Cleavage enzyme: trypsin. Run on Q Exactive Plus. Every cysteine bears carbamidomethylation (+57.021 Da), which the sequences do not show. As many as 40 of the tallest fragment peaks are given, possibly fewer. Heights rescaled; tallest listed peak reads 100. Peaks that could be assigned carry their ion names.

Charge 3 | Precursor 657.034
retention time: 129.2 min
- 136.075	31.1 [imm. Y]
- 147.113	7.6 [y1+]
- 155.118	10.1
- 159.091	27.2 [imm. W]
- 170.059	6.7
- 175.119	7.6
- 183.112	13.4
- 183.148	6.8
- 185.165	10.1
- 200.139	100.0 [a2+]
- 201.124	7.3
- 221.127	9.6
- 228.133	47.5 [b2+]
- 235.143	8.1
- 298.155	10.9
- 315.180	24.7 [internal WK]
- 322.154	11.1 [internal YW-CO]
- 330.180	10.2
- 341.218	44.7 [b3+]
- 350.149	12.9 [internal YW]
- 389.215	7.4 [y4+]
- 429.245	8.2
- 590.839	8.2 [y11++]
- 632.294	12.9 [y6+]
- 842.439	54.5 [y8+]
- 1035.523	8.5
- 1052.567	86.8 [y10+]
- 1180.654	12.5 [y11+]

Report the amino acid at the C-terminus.
That is lysine (K).

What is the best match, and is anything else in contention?
NLIVYWKPLPINEANGK - 99%

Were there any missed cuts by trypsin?
It has none.

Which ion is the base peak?
Identity of m/z 200.139: a2+ - the first 2 residues (NL), charge 1+, minus CO.

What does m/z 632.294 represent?
The ion at m/z 632.294 is y6+, corresponding to the last 6 residues (NEANGK), charge 1+.

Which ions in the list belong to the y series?
y1, y4, y6, y8, y10 and y11.